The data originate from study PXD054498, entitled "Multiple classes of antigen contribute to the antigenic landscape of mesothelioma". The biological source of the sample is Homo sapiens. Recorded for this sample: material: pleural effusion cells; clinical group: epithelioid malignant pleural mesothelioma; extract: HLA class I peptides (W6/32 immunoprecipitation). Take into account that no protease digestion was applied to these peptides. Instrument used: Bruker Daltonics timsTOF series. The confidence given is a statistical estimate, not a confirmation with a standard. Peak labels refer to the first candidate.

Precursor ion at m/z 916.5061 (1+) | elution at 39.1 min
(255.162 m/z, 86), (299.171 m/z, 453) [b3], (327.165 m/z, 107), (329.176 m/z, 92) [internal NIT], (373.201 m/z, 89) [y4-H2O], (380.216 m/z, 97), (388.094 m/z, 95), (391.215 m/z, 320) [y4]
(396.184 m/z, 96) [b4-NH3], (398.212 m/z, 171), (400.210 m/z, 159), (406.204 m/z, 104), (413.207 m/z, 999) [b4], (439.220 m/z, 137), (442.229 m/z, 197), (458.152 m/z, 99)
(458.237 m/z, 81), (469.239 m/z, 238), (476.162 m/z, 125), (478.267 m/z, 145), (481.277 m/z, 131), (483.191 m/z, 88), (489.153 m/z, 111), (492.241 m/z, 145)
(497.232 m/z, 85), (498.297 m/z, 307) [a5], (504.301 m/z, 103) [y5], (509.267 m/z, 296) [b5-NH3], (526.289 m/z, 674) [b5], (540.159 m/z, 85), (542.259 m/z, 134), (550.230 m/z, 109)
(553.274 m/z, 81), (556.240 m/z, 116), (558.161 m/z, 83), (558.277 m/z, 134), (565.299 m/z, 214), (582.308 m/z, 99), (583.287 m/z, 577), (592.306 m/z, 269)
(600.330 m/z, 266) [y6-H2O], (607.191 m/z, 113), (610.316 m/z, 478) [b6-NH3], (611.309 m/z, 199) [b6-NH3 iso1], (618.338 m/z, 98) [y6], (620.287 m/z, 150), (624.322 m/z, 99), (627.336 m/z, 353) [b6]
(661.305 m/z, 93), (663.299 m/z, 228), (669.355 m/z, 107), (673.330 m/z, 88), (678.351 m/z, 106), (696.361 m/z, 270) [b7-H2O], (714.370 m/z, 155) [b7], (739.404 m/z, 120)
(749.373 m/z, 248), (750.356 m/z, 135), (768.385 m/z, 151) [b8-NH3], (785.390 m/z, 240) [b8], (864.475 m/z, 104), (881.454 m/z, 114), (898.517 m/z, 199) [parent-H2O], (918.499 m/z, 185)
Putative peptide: NAINITSAL, probability 0.99
Mods: none | Molecular formula: C39H69N11O14 | Share of listed intensity explained: 49% | Bond coverage: 6 of 8 | Species: Homo sapiens | Stretches of unproven order: N1-I3